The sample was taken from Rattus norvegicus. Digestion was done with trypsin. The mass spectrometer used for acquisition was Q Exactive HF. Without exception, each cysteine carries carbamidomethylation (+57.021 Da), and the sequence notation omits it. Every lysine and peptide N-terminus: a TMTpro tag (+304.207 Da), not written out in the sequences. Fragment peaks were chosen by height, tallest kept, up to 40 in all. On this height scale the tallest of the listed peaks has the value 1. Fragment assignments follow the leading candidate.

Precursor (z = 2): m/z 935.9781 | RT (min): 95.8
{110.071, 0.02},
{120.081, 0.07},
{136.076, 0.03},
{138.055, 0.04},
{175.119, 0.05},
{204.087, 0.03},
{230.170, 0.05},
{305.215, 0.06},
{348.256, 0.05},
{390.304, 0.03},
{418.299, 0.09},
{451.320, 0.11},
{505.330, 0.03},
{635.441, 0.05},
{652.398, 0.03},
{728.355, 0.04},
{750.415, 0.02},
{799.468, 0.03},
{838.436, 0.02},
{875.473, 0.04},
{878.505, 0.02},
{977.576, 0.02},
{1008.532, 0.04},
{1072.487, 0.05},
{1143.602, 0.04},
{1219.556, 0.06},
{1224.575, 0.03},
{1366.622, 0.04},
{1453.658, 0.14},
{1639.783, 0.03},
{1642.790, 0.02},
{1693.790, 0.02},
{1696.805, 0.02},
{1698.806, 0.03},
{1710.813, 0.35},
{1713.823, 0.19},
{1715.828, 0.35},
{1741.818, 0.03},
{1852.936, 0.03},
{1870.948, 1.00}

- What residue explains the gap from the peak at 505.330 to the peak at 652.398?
  Between the peaks lies a gap of 147.068, matching phenylalanine (F), for which the residue mass is 147.068.

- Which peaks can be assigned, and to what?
  F immonium (120.081), y1 (175.119), tag ion (305.215), a1 (390.304), b1 (418.299), b2 (505.330), b3 (652.398), y5 (728.355), b4 (799.468), y9 (1072.487), b8 (1143.602), y10 (1219.556), y11 (1366.622), y12 (1453.658), parent (1870.948)

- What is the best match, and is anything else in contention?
  #1 LSFFGTGECFVFR (confidence 99%)